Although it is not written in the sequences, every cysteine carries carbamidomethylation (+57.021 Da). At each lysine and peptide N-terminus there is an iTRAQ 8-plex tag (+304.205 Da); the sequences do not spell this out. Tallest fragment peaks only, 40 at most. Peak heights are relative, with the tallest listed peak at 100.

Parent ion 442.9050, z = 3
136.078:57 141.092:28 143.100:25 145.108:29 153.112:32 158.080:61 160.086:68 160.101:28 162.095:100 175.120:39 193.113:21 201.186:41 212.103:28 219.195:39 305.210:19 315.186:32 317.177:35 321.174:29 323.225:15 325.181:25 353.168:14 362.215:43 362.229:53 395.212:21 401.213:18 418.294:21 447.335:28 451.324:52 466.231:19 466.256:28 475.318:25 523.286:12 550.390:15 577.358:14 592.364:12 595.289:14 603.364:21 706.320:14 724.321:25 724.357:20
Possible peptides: {"GLQEEAGYR": "98%"}
Mods: only the fixed ones
Formula: C50[13C]7H91N16[15N]O19
Monoisotopic mass: 1325.6882 Da
Mass error: +3.7 ppm
Share of listed intensity explained: 20%
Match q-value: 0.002
Source protein: C4a anaphylatoxin (A0ABI7YU38)
Location: 1709-1717
Protein's organism: Felis catus
Precursor neutral mass: 1325.693 Da
Fragment annotation: Y immonium = 136.078, y1 = 175.120, b1 = 362.229, y3 = 395.212, b2 = 475.318, y5 = 595.289, y6-H2O = 706.320, y6 = 724.321

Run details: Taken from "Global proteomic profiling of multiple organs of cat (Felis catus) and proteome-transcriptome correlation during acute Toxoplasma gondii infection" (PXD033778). Organism(s): Felis catus. Conditions of this sample: time: 7 days post-infection. The peptides come from proteins digested with trypsin. Instrument used: TripleTOF 5600.